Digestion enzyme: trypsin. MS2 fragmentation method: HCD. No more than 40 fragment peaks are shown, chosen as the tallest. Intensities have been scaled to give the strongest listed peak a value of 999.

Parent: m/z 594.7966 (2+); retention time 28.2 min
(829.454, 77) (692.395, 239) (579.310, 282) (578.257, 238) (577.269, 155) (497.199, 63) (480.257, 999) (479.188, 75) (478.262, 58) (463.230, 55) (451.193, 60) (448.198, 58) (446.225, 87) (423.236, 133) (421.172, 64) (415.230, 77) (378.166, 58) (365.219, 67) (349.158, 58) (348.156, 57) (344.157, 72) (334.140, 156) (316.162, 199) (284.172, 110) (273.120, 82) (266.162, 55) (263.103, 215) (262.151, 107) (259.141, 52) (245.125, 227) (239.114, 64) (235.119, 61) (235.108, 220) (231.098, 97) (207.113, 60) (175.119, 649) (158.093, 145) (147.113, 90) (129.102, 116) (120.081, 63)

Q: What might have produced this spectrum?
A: EETHITTTTR
Match confidence: confident, 99%
Competing matches: n/a

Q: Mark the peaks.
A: 175.119 = y(1) | 478.262 = y(4) | 579.310 = y(5) | 692.395 = y(6) | 829.454 = y(7) | 415.230 = y(7)(2+) | 497.199 = b(4) | 158.093 = y(1)-17 | 259.141 = y(2)-17 | 479.188 = b(4)-18 | 231.098 = a(2)

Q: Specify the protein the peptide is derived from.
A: Ankyrin-3 (ANK3, Q12955), residues 2242 to 2251.

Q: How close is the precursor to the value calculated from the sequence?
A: By calculation the m/z is 594.7964, which means an error of +0.4 ppm.

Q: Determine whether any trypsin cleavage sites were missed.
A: Missed cleavages: none.

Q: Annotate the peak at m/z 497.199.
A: The ion observed at m/z 497.199 is b(4). It represents the first 4 residues (EETH), charge 1+.